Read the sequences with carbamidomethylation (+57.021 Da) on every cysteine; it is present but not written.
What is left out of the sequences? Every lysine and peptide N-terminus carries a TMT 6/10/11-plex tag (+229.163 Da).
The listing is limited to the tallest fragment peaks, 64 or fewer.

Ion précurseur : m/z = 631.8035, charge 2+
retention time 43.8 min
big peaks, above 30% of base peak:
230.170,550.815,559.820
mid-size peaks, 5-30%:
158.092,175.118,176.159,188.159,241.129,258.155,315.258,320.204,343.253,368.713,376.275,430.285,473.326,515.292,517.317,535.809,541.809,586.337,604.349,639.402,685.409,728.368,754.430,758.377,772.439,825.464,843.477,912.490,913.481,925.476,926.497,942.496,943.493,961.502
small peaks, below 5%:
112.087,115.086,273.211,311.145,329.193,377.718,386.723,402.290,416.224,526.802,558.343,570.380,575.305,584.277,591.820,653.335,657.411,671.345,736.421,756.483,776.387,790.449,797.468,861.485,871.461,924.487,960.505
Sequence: LSSSVS(+79.97)AM(+15.99)R
ID confidence: likely, 80%
Other candidates: LSSS(+79.97)VSAM(+15.99)R, long shot, 15%
These differ only in where the modification sits.
Protein match: CLIP-associating protein 2 (CLASP2, O75122)
Residues: 582-590
Neutral mass: 1261.592 Da
Fragment matches, taking the likeliest candidate:
112.09 imm. R-NH3
158.09 y1-NH3
175.12 y1
230.17 cleaved tag
258.16 y2-CH4SO
315.26 a1
329.19 y3-CH4SO
343.25 b1
402.29 a2
430.29 b2
517.32 b3
586.34 b4-H2O
604.35 b4
685.41 b5-H2O
772.44 b6-H3PO4
843.48 b7-H3PO4

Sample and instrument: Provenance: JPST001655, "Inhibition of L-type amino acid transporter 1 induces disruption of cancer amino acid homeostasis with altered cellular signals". Species: Homo sapiens. The sample: material: biliary tract cancer cells; strain: KKU-055; time: 30 min; extract: Fe(III)-IMAC phosphopeptide enrichment. Cleaved with trypsin. Spectra were acquired on Q Exactive.